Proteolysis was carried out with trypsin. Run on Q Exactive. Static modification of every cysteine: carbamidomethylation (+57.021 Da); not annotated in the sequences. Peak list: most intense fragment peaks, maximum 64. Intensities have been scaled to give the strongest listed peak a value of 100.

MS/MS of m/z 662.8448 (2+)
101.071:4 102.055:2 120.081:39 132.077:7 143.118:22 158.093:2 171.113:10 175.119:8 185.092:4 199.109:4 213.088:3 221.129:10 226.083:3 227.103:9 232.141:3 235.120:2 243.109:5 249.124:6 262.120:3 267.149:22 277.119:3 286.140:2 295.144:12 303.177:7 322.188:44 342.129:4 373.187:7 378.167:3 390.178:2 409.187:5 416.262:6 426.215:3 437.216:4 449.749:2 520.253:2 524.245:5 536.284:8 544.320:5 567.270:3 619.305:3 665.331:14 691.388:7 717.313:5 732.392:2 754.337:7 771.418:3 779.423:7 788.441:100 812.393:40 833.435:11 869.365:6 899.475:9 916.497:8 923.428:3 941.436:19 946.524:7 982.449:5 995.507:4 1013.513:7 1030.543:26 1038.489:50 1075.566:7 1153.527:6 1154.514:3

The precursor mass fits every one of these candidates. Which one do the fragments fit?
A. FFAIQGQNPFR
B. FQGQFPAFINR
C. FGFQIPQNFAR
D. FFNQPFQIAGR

Select D (FFNQPFQIAGR).

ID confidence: 99%
Annotated peaks: y1 = 175.119; y2 = 232.141; y3 = 303.177; y4 = 416.262; y5 = 544.320; y6 = 691.388; y7 = 788.441; y8 = 916.497; y9 = 1030.543; b2 = 295.144; b3 = 409.187; y1-NH3 = 158.093; y7-NH3 = 771.418; y8-NH3 = 899.475; y9-NH3 = 1013.513; a2 = 267.149; internal-NQ = 243.109; internal-FN = 262.120; internal-QPF = 373.187; internal-FNQ = 390.178; immonium Q = 101.071; immonium F = 120.081
Another precursor seems to contribute: TFEITIEEVSR, charge 2, m/z 662.34; its peaks: b2 = 249.124; b3 = 378.167; y5 = 619.305; y6 = 732.392; y7 = 833.435; y8 = 946.524; y9 = 1075.566